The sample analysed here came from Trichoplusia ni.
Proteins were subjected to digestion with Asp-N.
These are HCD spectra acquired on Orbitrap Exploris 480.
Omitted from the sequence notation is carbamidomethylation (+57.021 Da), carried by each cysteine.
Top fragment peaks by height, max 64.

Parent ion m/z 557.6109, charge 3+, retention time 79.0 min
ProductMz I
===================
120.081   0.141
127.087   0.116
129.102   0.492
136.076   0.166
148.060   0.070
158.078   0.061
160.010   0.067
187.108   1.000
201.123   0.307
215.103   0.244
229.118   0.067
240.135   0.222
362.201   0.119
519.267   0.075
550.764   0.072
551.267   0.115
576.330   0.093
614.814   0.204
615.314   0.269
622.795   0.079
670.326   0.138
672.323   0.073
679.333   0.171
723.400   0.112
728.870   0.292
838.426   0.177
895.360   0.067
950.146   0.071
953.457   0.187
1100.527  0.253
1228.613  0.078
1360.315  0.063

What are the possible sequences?
DVVEKFDDFCKRL (very high)

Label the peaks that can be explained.
187.11 = a2, 201.12 = internal-VE-CO, 728.87 = y11++, 615.31 = y9++ isotope, 1100.53 = y8, 215.10 = b2, 614.81 = y9++, 953.46 = y7, 838.43 = y6, 679.33 = y10++, 120.08 = imm F, 670.33 = y10-H2O++, 362.20 = y5++, 723.40 = y5, 576.33 = y4, 1228.61 = y9, 519.27 = y12+++, 550.76 = y8++, 229.12 = internal-VE